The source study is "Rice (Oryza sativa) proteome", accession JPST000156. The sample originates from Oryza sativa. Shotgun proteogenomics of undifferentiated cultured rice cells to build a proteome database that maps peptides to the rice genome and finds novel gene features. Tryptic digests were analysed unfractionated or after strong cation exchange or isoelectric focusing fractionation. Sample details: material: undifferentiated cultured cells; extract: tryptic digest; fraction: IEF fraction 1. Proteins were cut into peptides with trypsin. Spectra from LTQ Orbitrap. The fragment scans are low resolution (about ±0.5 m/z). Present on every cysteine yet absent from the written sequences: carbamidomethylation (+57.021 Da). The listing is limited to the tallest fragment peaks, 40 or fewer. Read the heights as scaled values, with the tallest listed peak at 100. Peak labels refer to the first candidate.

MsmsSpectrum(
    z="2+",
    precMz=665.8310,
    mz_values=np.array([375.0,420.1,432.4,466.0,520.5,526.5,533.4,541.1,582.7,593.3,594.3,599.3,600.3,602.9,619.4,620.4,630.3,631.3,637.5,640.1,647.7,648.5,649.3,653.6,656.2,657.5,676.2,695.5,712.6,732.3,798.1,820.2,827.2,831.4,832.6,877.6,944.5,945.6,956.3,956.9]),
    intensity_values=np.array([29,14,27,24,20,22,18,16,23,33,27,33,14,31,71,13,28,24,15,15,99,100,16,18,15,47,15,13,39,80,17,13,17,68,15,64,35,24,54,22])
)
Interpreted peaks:
  732.3 y6
  619.4 y5
  831.4 y7
  956.3 b9
  712.6 b7
  944.5 y8
  599.3 b6
  375.0 y3
  945.6 y8 isotope
  637.5 y11++
  600.3 b6 isotope
  620.4 y5 isotope
Suggested sequence: GSNQLVIDEAER (high, 99%)
Share of listed intensity explained: 37%
Protein match: T-complex protein 1 subunit delta (Os02g0332200, B9FWP3)